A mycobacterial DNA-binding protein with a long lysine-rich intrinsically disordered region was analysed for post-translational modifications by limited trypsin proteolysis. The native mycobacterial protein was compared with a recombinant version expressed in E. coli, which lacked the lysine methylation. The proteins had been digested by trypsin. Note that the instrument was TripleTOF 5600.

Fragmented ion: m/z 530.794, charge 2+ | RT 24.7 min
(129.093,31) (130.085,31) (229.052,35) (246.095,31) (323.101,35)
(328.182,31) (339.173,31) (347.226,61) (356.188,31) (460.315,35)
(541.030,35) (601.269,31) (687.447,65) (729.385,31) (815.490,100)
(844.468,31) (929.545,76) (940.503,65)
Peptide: MNQNLLVTK (almost certain, 99%)
Modifications: none | Elemental formula: C45H81N13O14S | Theoretical neutral mass: 1059.5747 Da | Share of listed intensity explained: 55% | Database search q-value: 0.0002 | Organism: Escherichia coli | Precursor neutral mass: 1059.573 Da
Fragment matches:
(129.093,31)[?] (130.085,31)[y1-NH3] (229.052,35)[?] (246.095,31)[b2] (323.101,35)[?]
(328.182,31)[?] (339.173,31)[?] (347.226,61)[y3] (356.188,31)[?] (460.315,35)[y4]
(541.030,35)[?] (601.269,31)[b5] (687.447,65)[y6] (729.385,31)[?] (815.490,100)[y7]
(844.468,31)[?] (929.545,76)[y8] (940.503,65)[?]